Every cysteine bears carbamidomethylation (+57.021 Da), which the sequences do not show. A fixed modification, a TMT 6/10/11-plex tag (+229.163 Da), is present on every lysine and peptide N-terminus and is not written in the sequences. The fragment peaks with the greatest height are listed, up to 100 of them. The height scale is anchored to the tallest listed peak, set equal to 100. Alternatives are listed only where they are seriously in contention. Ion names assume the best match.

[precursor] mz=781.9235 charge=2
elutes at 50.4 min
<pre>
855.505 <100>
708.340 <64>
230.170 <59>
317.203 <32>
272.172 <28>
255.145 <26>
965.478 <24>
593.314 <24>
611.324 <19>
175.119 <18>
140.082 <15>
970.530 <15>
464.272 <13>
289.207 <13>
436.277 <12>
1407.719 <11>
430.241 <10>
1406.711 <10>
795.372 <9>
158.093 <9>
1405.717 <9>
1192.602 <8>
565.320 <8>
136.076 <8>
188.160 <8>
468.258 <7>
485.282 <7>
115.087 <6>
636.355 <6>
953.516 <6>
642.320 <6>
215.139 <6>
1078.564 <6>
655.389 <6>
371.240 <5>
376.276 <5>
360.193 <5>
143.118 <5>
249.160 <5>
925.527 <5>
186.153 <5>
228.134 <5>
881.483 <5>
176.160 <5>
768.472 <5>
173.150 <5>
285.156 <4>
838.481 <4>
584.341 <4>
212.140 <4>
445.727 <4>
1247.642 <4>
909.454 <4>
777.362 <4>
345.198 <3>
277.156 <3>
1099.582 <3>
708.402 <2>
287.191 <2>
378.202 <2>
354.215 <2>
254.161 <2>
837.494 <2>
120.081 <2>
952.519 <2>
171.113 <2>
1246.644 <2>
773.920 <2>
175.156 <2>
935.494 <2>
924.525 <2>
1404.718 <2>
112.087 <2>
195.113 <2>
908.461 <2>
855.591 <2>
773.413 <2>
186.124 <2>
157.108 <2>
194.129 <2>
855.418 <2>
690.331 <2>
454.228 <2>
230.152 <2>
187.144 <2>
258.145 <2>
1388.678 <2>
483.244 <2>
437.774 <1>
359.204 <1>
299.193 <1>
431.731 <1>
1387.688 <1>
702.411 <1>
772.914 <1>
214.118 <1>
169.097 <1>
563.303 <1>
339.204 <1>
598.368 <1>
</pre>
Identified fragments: 112.09 R-NH3 immonium, 120.08 F immonium, 143.12 LG-CO internal, 157.11 y1-H2O, 158.09 y1-NH3, 171.11 LG internal, 175.12 y1, 186.12 NV-CO internal, 214.12 NV internal, 228.13 IN internal, 230.17 whole tag, 254.16 y2-H2O, 255.15 y2-NH3, 258.15 SLG internal, 272.17 y2, 285.16 GIN internal, 289.21 a1, 317.20 b1, 354.22 y3-NH3, 371.24 y3, 436.28 a2, 464.27 b2, 468.26 y4-NH3, 485.28 y4, 565.32 a3, 593.31 b3, 598.37 y5, 655.39 y6, 690.33 b4-H2O, 708.34 b4, 768.47 y7, 772.91 precursor-H2O^2, 773.41 precursor-NH3^2, 773.92 precursor-NH3^2 iso1, 777.36 b5-H2O, 795.37 b5, 837.49 y8-H2O, 838.48 y8-NH3, 855.51 y8, 908.46 b6, 952.52 y9-H2O, 965.48 b7, 970.53 y9, 1078.56 b8, 1099.58 y10, 1192.60 b9, 1246.64 y11
Assignment: SFEN[Deamidated]SLGINVPR (99%)
Elemental formula: C66[13C]4H112N17[15N]O22
Calculated monoisotopic mass: 1561.8303 Da
Precursor mass error: +1.4 ppm
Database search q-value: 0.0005
Source protein: UTP--glucose-1-phosphate uridylyltransferase (Ugp2, Q91ZJ5)
Protein positions: 378-389
Organism: Mus musculus
Neutral mass: 1561.832 Da
Order not shown by the fragments: none

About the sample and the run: The specimen is from Mus musculus. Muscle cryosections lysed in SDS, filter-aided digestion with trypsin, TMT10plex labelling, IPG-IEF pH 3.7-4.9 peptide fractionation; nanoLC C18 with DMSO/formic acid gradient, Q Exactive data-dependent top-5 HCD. Sample conditions: strain: C57BL/6 background; material: tibialis anterior muscle; health: mixed: healthy and Duchenne muscular dystrophy models; time: 16 weeks of age; multiplexed genotypes: wild type, mdx, mdx52 (3 mice each); fraction: IEF fraction 24. Proteolysis: trypsin. For these measurements the instrument was Q Exactive and fragmentation was done by HCD.